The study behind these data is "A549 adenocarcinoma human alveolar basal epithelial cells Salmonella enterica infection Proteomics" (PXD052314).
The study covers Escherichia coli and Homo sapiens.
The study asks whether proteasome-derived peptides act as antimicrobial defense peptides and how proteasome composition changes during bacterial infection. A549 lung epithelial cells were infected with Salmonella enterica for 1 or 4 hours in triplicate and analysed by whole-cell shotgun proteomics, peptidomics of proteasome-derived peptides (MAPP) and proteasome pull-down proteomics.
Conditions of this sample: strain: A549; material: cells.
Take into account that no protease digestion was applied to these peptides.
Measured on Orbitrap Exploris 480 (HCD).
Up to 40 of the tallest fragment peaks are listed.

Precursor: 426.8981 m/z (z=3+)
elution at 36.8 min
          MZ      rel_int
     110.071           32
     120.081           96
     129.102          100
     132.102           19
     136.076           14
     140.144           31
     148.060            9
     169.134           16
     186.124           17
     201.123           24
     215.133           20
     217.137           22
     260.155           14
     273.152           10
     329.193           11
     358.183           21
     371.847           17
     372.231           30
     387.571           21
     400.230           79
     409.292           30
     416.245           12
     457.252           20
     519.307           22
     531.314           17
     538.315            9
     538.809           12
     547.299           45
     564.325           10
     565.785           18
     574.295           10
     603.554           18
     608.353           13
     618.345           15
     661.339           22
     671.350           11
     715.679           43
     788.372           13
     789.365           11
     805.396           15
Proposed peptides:
1. TRAAFNSGKVDI 0.99
Calculated mass: 1277.6728 Da; Mass error: -0.3 ppm; Matched intensity: 42%; Cleavages seen: 7 of 11; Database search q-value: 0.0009; Organism: Homo sapiens
Assignments:
132.102  y1
531.314  y5
618.345  y6
329.193  b3
400.230  b4
547.299  b5
661.339  b6
805.396  b8
574.295  b11^2+
358.183  y7-NH3^2+
788.372  b8-NH3
565.785  b11-NH3^2+
519.307  a5
120.081  imm. F